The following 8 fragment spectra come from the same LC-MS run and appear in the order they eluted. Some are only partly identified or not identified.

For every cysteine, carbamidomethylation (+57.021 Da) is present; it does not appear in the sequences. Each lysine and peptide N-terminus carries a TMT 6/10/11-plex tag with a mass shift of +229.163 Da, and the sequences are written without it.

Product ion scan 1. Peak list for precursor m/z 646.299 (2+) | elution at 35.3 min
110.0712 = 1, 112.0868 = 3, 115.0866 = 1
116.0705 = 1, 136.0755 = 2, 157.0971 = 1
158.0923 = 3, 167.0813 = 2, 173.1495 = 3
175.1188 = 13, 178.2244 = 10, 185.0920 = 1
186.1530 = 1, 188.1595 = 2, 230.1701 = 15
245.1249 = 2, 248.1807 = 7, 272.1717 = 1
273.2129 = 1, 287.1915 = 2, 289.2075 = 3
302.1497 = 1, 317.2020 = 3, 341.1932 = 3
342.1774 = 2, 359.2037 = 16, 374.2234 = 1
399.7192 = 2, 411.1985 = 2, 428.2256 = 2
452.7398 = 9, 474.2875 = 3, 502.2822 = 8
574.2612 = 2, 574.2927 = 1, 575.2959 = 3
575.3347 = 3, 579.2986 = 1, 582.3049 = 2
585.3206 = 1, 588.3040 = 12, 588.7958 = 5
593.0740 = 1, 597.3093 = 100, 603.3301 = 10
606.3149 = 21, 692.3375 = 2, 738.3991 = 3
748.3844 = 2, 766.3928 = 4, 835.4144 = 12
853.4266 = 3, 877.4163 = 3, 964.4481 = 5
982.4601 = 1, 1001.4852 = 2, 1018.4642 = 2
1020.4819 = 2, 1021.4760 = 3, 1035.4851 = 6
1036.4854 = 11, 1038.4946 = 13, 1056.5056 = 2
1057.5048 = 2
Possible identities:
#1 SGQTYS(+79.97)PSR, probability 99%
Calculated monoisotopic mass: 1290.5808 Da | Cleavages seen: 7 of 8
Interpreted peaks: y1 175.1188, y3 359.2037, b1 317.2020, b2 374.2234, b3 502.2822, b4 603.3301, b5 766.3928, y1-NH3 158.0923, y2-NH3 245.1249, y3-H2O 341.1932, y3-NH3 342.1774, y4-H3PO4 428.2256, y6-H3PO4 692.3375, y8-H3PO4 877.4163, b4-H2O 585.3206, b5-H2O 748.3844, b6-H3PO4 835.4144, a1 289.2075, a3 474.2875, a4 575.3347, a5 738.3991, prec-H3PO4++ 597.3093, internal PS-CO 157.0971, internal PS-H2O 167.0813, internal PS 185.0920, R-NH3 immonium 112.0868, Y immonium 136.0755, cleaved tag 230.1701

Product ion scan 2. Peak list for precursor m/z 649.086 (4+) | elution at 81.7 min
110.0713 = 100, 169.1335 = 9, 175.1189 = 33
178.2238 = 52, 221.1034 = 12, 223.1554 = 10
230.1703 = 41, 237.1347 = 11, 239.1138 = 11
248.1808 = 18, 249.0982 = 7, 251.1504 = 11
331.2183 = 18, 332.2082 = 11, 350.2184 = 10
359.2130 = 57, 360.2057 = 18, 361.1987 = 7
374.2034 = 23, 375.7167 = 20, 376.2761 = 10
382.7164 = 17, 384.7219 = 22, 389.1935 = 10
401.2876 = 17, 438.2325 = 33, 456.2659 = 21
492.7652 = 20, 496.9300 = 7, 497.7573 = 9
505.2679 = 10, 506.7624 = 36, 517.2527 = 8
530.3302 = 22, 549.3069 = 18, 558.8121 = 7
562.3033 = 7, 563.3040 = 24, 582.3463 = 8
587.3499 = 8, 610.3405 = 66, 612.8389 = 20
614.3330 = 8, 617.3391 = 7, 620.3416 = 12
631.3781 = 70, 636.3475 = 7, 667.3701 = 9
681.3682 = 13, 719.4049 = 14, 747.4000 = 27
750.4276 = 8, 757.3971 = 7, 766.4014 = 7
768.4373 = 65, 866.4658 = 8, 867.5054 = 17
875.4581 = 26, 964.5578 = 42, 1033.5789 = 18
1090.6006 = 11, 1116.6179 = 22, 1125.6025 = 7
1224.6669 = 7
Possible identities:
#1 EPPGHQHLVHTS(+79.97)PVHTELLR, probability 95%
Calculated monoisotopic mass: 2592.3165 Da | Cleavages seen: 16 of 19
Interpreted peaks: y1 175.1189, y3 401.2876, y4 530.3302, y5 631.3781, y6 768.4373, y6++ 384.7219, y7 867.5054, y8 964.5578, b1 359.2130, b2 456.2659, b4 610.3405, b5 747.4000, b5++ 374.2034, b6 875.4581, b6++ 438.2325, b7++ 506.7624, b8 1125.6025, b8++ 563.3040, b9 1224.6669, b9++ 612.8389, b10++ 681.3682, y6-H2O 750.4276, y6-H2O++ 375.7167, y9-H3PO4 1033.5789, y11-H3PO4++ 636.3475, b7-H2O++ 497.7573, b12-H3PO4++ 766.4014, a1 331.2183, a4 582.3463, a5 719.4049, internal HT-H2O 221.1034, internal HL-CO 223.1554, internal VH 237.1347, internal HT 239.1138, internal HL 251.1504, internal HLV 350.2184, internal PPGH 389.1935, internal PPGHQ 517.2527, H immonium 110.0713, cleaved tag 230.1703

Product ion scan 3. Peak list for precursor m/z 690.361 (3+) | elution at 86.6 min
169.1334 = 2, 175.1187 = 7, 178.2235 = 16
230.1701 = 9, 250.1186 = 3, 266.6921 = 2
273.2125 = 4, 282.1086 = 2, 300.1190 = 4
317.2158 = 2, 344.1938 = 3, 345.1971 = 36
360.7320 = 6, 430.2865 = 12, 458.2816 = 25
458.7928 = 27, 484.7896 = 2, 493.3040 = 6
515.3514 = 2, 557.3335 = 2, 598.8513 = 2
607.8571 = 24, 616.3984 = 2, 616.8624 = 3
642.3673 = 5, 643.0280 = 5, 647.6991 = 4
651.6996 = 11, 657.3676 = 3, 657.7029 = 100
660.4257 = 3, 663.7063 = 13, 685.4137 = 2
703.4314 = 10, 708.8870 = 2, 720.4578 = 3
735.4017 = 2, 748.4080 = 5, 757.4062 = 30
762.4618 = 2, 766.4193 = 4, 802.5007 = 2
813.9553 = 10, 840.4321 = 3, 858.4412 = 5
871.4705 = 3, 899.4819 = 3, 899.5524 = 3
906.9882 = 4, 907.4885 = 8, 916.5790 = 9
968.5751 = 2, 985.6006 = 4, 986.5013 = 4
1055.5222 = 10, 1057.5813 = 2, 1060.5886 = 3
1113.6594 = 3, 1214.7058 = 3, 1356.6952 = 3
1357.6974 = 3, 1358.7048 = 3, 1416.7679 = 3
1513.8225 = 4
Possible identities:
#1 DIPSDTQS(+79.97)PVSTKR, probability 99%
Calculated monoisotopic mass: 2068.0607 Da | Cleavages seen: 10 of 13
Interpreted peaks: y1 175.1187, y2++ 266.6921, y3++ 317.2158, y4 720.4578, y4++ 360.7320, y6 916.5790, y6++ 458.7928, b1 345.1971, b2 458.2816, b4 642.3673, b6 858.4412, b7 986.5013, y2-NH3 515.3514, y3-NH3 616.3984, y4-NH3 703.4314, y5-NH3 802.5007, y6-NH3 899.5524, y7-H3PO4 985.6006, y7-H3PO4++ 493.3040, y8-H3PO4 1113.6594, y8-H3PO4++ 557.3335, y9-H3PO4 1214.7058, y9-H3PO4++ 607.8571, y11-H3PO4 1416.7679, y11-H3PO4++ 708.8870, y12-H3PO4 1513.8225, y13-H3PO4++ 813.9553, b6-H2O 840.4321, b8-H3PO4 1055.5222, a2 430.2865, prec-H3PO4+++ 657.7029, internal PSD-H2O 282.1086, internal PSD 300.1190, cleaved tag 230.1701

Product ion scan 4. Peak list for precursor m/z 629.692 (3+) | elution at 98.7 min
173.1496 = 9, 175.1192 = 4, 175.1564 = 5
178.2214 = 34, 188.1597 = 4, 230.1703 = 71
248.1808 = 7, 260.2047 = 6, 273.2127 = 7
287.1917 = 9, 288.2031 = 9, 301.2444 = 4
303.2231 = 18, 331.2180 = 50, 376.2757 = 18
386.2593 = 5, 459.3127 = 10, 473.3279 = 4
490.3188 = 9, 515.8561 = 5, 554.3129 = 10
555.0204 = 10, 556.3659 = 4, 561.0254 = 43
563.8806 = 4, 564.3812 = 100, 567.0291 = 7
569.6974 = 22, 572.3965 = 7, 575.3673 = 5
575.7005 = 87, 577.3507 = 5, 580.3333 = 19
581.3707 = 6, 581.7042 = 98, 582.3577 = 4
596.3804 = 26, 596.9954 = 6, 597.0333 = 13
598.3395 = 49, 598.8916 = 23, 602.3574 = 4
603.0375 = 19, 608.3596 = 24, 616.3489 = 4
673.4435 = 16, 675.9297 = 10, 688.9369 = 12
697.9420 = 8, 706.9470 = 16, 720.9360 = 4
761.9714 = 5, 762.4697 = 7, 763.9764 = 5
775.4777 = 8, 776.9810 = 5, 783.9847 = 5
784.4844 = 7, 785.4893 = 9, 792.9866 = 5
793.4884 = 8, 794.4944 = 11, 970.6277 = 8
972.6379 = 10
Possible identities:
#1 TPTS(+79.97)PKTLM(+15.99)K, probability 75%
#2 TPT(+79.97)SPKTLM(+15.99)K, probability 10%
#3 other, probability 15%
These differ only in where the modification sits.
Interpreted peaks under the best match: y1 376.2757, y6++ 596.3804, b1 331.2180, y2-CH4SO 459.3127, y3-CH4SO 572.3965, y4-CH4SO 673.4435, y6-CH4SO++ 564.3812, b4-H3PO4 598.3395, b7-H3PO4++ 577.3507, a1 303.2231, prec-H3PO4+++ 597.0333, prec-CH4SO+++ 608.3596, cleaved tag 230.1703

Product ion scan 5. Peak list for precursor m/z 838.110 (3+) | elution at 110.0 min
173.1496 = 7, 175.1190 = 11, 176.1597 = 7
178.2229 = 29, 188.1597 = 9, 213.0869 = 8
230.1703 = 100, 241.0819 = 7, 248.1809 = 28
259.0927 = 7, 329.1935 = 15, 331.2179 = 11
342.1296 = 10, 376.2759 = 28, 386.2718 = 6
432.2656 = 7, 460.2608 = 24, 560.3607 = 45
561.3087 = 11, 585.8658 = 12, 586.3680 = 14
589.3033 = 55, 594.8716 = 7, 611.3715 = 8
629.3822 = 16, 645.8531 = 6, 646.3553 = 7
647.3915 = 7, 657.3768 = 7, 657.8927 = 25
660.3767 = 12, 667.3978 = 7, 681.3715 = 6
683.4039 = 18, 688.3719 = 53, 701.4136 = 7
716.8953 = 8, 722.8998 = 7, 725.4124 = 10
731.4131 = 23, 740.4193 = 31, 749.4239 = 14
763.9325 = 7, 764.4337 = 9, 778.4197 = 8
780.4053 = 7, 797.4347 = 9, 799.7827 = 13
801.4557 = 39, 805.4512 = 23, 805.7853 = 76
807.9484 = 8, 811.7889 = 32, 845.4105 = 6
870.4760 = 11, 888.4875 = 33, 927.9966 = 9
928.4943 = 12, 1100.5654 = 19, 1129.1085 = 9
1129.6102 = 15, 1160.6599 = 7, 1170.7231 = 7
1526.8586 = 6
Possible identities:
#1 TEEVLSPDGS(+79.97)PSKSPSK, probability 55%
#2 TEEVLSPDGSPSKS(+79.97)PSK, probability 25%
#3 TEEVLSPDGSPS(+79.97)KSPSK, probability 20%
These differ only in where the modification sits.
Interpreted peaks under the best match: y1 376.2759, y3 560.3607, y4 647.3915, y7++ 594.8716, b1 331.2179, b2 460.2608, b3 589.3033, b4 688.3719, b5 801.4557, b6 888.4875, b8 1100.5654, y4-H2O 629.3822, y7-H2O 1170.7231, y7-H2O++ 585.8658, y9-H3PO4++ 657.8927, y11-H3PO4 1526.8586, y11-H3PO4++ 763.9325, b6-H2O 870.4760, b14-H3PO4++ 927.9966, a2 432.2656, a3 561.3087, a4 660.3767, prec-H3PO4+++ 805.4512, internal PD 213.0869, internal EE-H2O 241.0819, internal EE 259.0927, cleaved tag 230.1703, y7-H2O++ M+1 586.3680, y11-H3PO4++ M+1 764.4337, b14-H3PO4++ M+1 928.4943

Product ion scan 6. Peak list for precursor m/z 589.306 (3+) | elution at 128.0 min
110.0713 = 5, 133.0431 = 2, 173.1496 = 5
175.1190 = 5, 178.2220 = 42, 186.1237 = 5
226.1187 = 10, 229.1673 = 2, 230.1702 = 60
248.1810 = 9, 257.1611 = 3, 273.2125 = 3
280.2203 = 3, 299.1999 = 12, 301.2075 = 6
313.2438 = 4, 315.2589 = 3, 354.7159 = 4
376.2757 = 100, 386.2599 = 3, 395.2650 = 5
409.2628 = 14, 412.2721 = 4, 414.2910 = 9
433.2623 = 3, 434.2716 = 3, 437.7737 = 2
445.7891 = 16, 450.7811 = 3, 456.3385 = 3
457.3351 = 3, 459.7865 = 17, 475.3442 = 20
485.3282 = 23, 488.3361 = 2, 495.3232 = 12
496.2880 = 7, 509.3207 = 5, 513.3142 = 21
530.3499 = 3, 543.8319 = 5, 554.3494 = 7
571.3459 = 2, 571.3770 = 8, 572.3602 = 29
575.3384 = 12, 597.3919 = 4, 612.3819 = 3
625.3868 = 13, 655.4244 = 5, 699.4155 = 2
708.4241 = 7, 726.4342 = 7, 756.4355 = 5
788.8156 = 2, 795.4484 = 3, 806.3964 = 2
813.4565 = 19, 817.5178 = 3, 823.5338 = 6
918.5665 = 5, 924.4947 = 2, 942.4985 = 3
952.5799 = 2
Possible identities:
#1 AIASAT(+79.97)EGGSVPQIR, probability 65%
#2 AIAS(+79.97)ATEGGSVPQIR, probability 30%
These differ only in where the modification sits.
Interpreted peaks under the best match: y1 175.1190, y4 513.3142, y4++ 257.1611, y5 612.3819, y6 699.4155, y7 756.4355, y8 813.4565, y9 942.4985, b1 301.2075, b2 414.2910, b3 485.3282, b4 572.3602, y4-NH3 496.2880, y8-H2O 795.4484, y9-H2O 924.4947, b4-H2O 554.3494, b5-H2O 625.3868, b6-H3PO4 726.4342, b6-H2O 806.3964, a1 273.2125, a3 457.3351, cleaved tag 230.1702

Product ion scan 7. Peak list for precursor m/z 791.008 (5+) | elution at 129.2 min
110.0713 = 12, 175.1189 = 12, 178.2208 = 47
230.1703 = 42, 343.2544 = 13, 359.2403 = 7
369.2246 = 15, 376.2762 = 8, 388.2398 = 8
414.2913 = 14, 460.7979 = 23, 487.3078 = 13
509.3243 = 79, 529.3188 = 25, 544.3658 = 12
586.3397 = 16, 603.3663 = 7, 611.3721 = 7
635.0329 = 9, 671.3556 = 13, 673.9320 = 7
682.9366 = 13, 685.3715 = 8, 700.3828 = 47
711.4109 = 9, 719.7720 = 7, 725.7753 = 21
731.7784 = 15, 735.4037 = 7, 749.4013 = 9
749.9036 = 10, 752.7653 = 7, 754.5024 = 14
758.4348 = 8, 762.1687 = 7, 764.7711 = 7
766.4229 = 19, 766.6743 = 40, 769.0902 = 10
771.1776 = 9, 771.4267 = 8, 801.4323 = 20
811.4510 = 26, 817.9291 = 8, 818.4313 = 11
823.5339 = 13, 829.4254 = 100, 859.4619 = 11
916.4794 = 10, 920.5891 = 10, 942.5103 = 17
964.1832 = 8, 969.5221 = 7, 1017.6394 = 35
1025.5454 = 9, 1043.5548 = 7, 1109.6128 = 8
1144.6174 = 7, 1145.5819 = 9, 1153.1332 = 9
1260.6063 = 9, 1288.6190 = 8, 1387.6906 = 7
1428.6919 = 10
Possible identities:
#1 IADGNEITTGTM(+15.99)VSSIDSEKQDS(+79.97)PPPKPPR, probability 60%
#2 IADGNEITTGTM(+15.99)VSSIDS(+79.97)EKQDSPPPKPPR, probability 20%
#3 IADGNEITTGTM(+15.99)VSS(+79.97)IDSEKQDSPPPKPPR, probability 15%
These differ only in where the modification sits.
Interpreted peaks under the best match: y1 175.1189, y3 369.2246, y5 823.5339, y6 920.5891, y6++ 460.7979, y7 1017.6394, y7++ 509.3243, b1 343.2544, b2 414.2913, b3 529.3188, b4 586.3397, b5 700.3828, b6 829.4254, b7 942.5103, b8 1043.5548, y16-H3PO4++ 1109.6128, y17-H3PO4++ 1153.1332, b8-H2O 1025.5454, a6 801.4323, internal EK 487.3078, cleaved tag 230.1703

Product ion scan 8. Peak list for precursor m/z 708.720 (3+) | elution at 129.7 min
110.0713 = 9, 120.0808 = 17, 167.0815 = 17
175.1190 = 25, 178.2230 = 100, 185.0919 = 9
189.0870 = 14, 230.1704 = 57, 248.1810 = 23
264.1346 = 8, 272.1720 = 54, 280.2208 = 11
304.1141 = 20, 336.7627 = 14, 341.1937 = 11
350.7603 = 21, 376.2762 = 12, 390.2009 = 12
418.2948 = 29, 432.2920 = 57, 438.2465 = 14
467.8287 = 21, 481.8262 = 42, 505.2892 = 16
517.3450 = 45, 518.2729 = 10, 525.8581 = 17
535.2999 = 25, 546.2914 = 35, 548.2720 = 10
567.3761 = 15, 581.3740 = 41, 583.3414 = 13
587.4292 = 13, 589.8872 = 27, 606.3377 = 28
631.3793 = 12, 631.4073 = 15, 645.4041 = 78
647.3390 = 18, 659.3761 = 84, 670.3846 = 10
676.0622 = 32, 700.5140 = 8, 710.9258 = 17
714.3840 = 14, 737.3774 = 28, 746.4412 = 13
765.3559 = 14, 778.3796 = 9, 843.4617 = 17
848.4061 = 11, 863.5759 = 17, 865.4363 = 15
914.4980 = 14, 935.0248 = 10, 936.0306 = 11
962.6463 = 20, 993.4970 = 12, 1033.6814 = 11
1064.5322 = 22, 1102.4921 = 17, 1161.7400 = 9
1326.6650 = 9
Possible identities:
#1 KLYVAQQMAPPS(+79.97)PR, probability 99%
Calculated monoisotopic mass: 2123.1368 Da | Cleavages seen: 11 of 13
Interpreted peaks: y1 175.1190, y2 272.1720, b1 587.4292, b2 700.5140, b2++ 350.7603, b3 863.5759, b3++ 432.2920, b4 962.6463, b4++ 481.8262, b5 1033.6814, b5++ 517.3450, b6 1161.7400, b6++ 581.3740, b7++ 645.4041, b8++ 710.9258, b9++ 746.4412, y3-H3PO4 341.1937, y4-H3PO4 438.2465, y5-H3PO4 535.2999, y6-H3PO4 606.3377, y7-H3PO4 737.3774, y8-H3PO4 865.4363, y9-H3PO4 993.4970, y10-H3PO4 1064.5322, y12-H3PO4 1326.6650, prec-H3PO4+++ 676.0622, cleaved tag 230.1704

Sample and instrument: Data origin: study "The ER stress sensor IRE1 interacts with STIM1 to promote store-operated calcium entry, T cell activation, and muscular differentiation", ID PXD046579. Sample: Mus musculus. The sample: strain: mouse embryonic fibroblasts; material: cells; medium: 25 mM glucose medium; extract: Fe-NTA phosphopeptide enrichment; mixed genotypes: IRE1 knockout and IRE1 knockout with IRE1-HA re-expression. Peptides were produced with trypsin as the protease. Acquisition details: instrument Orbitrap Fusion Lumos, fragmentation HCD.